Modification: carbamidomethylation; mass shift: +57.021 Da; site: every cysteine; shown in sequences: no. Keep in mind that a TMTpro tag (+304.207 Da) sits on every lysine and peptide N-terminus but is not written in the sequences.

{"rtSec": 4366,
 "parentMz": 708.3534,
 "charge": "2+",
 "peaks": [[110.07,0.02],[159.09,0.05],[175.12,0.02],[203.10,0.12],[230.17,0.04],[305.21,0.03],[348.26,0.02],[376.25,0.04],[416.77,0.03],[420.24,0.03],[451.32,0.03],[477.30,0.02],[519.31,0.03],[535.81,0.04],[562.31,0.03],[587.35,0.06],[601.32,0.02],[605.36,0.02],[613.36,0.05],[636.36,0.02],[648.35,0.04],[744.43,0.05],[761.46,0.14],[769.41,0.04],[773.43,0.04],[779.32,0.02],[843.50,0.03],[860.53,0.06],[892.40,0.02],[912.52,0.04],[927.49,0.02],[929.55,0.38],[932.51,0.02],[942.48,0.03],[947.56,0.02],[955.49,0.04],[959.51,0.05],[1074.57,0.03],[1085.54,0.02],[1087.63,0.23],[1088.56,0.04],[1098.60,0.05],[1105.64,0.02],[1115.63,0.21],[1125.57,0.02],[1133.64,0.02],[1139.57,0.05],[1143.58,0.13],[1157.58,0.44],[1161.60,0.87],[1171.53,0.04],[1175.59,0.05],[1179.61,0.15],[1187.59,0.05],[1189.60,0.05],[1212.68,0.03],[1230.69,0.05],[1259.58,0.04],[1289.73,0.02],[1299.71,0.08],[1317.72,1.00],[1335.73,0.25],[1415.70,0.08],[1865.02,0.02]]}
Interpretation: ATQRVSWPS(+79.97), moderate, 80%; or ATQRVS(+79.97)WPS, very weak, 20%
Organism: Rattus norvegicus
Ions assigned (top candidate): 159.09 [immonium W], 305.21 [cleaved tag], 348.26 [a1], 376.25 [b1], 477.30 [b2], 587.35 [b3-H2O], 605.36 [b3], 744.43 [b4-NH3], 761.46 [b4], 843.50 [b5-NH3], 860.53 [b5], 929.55 [b6-H2O], 942.48 [y8-H3PO4], 947.56 [b6], 1105.64 [a7], 1115.63 [b7-H2O], 1133.64 [b7], 1212.68 [b8-H2O], 1230.69 [b8], 1415.70 [parent]

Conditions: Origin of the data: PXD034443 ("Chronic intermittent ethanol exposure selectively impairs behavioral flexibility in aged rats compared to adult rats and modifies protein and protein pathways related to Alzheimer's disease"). Sample from Rattus norvegicus. Sample details: material: hippocampus; time: aged (70 weeks old at start); extract: phosphopeptide enrichment; tmt mix: ethanol gavage and water gavage rats; fraction: 11. Proteins were digested with trypsin. Instrument = Q Exactive HF.